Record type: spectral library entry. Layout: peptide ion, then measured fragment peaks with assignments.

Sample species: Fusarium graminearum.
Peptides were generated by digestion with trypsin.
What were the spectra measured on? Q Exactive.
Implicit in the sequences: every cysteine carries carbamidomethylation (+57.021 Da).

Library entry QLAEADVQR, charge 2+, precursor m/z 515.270
72.082 8 imm V
83.061 9
84.045 20 imm E-H2O
86.097 17 imm L/I
101.072 16 a1
102.056 19 imm E
129.066 10
141.066 4
155.082 4
169.134 7
173.092 13 AE-CO internal
175.119 30 y1
196.145 68
197.129 50
201.088 33 AE internal
214.156 48 a2
224.140 30 b2-H2O
225.123 8 b2-NH3
228.134 4 VQ internal
242.150 11 b2
268.166 8
286.152 13 y2-NH3
295.178 9 b3-H2O
296.161 12 b3-NH3
303.179 15 y2
313.188 5 b3
369.178 4
385.220 4 y3-NH3
387.151 6 AEAD internal
402.247 49 y3
424.221 5 b4-H2O
506.266 48 precursor-H2O++
517.275 31 y4
572.317 6
588.312 69 y5
610.282 9 b6-H2O
699.342 13 y6-H2O
717.354 46 y6
788.392 100 y7
901.475 10 y8
Posterior probability: 0.99

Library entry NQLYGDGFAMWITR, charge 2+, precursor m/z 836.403
115.050 4
132.077 34
136.076 13 imm Y
175.120 11 y1
184.072 3
198.088 3
209.057 11
215.114 3 a2
226.083 37 b2-NH3
235.144 3
243.109 100 b2
249.160 3
262.151 13
276.167 8 y2
293.162 7
294.146 3
311.171 5
321.156 4
322.141 4
338.184 4 b3-H2O
339.166 15 b3-NH3
356.194 55 b3
357.193 5
389.251 10 y3
575.330 14 y4
706.370 11 y5
777.407 19 y6
924.475 10 y7
973.755 3
981.500 68 y8
1009.039 3
1046.570 3
1077.518 3
1096.526 18 y9
1135.528 5
1153.549 93 y10
1298.586 4
1316.614 100 y11
1326.604 4
1429.698 51 y12
Posterior probability: 0.99

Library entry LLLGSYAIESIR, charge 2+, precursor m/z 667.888
110.072 17
120.081 93
129.103 32
130.066 24
130.087 21
136.076 33 imm Y
147.113 24
159.091 19
173.129 21
175.087 65
175.106 17
175.120 14 y1
185.093 39
186.088 17
187.087 23
199.181 89 a2
201.124 13
203.103 72
227.176 71 b2
233.149 21
265.119 22
272.161 15
298.177 38
306.162 74
316.187 21
318.146 15
334.157 100
334.197 16
359.029 43
375.236 14 y3
417.192 15
435.203 20
504.281 16 y4
617.362 29 y5
688.400 35 y6
851.462 27 y7
927.487 15
938.491 27 y8
995.518 97 y9
1108.602 88 y10
Posterior probability: 0.99

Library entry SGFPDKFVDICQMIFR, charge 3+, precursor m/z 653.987
136.076 10
175.119 30 y1
201.124 11
213.088 11 PD internal
249.160 12
289.097 19 CQ internal
292.130 16 b3
305.161 15 y2-NH3
322.188 33 y2
341.183 35 PDK internal
361.184 10
419.194 10 y6-NH3++
420.137 9 CQM internal
435.272 42 y3
470.244 10
474.270 20
488.252 32 FPDK internal
490.267 8 DKFV internal
566.313 62 y4
587.344 21
658.390 26
677.348 22 y5-NH3
694.372 87 y5
702.349 41 PDKFVD internal
779.375 15 b7
786.452 11
815.432 20
834.917 11 y13++
835.418 17 y13++ iso1
837.371 11 y6-NH3
854.403 100 y6
878.449 11 b8
967.485 29 y7
993.471 55 b9
1082.515 50 y8
1084.511 11
1106.563 13 b10
1181.586 33 y9
1328.650 22 y10
1329.653 27 y10 iso1
Posterior probability: 0.99